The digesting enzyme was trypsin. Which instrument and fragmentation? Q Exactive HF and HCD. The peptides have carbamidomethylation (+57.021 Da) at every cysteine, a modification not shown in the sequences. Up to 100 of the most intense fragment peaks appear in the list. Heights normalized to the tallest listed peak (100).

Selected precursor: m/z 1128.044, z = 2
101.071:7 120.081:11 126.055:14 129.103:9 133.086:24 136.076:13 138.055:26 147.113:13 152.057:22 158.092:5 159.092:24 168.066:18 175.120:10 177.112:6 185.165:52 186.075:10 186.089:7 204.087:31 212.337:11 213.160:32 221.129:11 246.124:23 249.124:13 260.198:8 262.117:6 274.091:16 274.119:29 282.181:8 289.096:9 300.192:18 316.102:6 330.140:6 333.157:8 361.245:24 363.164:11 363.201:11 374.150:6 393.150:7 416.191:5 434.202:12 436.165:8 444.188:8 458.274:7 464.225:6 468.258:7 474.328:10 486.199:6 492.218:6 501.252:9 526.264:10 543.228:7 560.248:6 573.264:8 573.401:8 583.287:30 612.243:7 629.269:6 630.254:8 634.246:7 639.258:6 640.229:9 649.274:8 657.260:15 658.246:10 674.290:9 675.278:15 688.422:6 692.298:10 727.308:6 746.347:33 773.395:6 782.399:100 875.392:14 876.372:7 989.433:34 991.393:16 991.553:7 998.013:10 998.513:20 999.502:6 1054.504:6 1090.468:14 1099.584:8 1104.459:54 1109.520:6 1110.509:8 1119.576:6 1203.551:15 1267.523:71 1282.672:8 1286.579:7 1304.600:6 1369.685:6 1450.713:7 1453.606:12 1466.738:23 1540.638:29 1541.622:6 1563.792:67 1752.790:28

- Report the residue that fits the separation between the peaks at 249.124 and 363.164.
  Difference 114.040, in line with asparagine (N) (residue mass 114.043).

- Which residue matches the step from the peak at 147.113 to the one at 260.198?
  A difference of 113.085 is observed; it matches leucine or isoleucine (L/I), residue mass 113.084.

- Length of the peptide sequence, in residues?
  The peptide has 21 residues.

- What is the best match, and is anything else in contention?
  TFNAGSNPPSYQSSEDVITIK
ID confidence: almost certain

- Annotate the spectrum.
  Q immonium (101.071); F immonium (120.081); y_1-H2O (129.103); Y immonium (136.076); y_1 (147.113); a_2 (221.129); b_2 (249.124); y_2 (260.198); int NAGS (330.140); int FNA (333.157); y_3 (361.245); b_3 (363.164); b_4-H2O (416.191); b_4 (434.202); y_4 (474.328); b_6-H2O (560.248); int PPSYQ (573.264); y_5 (573.401); b_7-H2O (674.290); b_7-NH3 (675.278); y_6 (688.422); b_7 (692.298); y_14-H2O^2 (773.395); y_14^2 (782.399); y_12 (1369.685); y_13 (1466.738); y_14 (1563.792)